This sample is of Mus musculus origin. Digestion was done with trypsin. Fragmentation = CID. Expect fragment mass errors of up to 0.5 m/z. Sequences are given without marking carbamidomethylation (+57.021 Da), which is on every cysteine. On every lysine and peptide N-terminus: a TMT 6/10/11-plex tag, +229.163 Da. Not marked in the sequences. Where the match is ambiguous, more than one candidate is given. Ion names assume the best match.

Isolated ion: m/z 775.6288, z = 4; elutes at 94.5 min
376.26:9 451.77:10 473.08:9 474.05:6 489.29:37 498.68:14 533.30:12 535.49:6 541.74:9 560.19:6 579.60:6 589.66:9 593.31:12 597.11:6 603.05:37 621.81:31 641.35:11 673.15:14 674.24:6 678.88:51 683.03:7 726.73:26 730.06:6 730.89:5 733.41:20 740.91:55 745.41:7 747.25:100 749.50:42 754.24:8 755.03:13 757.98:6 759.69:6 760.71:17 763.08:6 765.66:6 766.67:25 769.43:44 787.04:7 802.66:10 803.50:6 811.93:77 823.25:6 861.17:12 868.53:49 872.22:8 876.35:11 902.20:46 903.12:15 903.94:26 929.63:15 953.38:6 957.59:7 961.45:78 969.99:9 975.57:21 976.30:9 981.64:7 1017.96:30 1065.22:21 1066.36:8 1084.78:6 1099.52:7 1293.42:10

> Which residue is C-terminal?
R, arginine.

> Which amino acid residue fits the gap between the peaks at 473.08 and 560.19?
Subtraction gives 87.11, which matches the residue mass of serine (S) (87.03).

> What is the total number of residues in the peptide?
The peptide is 27 residues long.

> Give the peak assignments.
ion	m/z
b6^2	451.77
b2	473.08
y15^3	498.68
b7^2	533.30
y16^3	541.74
b3	560.19
b8^2	589.66
y12^2	593.31
y18^3	603.05
y13^2	621.81
y19^3	641.35
b4	673.15
b4+i	674.24
y14^2	678.88
y21^3	733.41
y15^2	747.25
b5	787.04
y16-H2O^2	802.66
y16^2	811.93
y9	861.17
y17^2	868.53
b13^2	872.22
y25^3	876.35
b6	902.20
b6+i	903.12
y18^2	903.94
b14^2	929.63
y19^2	961.45
y20^2	1017.96
b7	1065.22
b7+i	1066.36
y21^2	1099.52
b9	1293.42

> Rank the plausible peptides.
QDSLNDYLDAIEHNGPARPGAASSSER [0.99]

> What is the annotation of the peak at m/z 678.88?
The peak at m/z 678.88 comes from y14^2, that is, the last 14 residues (NGPARPGAASSSER), charge 2+.

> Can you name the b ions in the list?
b2, b3, b4, b5, b6, b7, b8, b9, b13 and b14.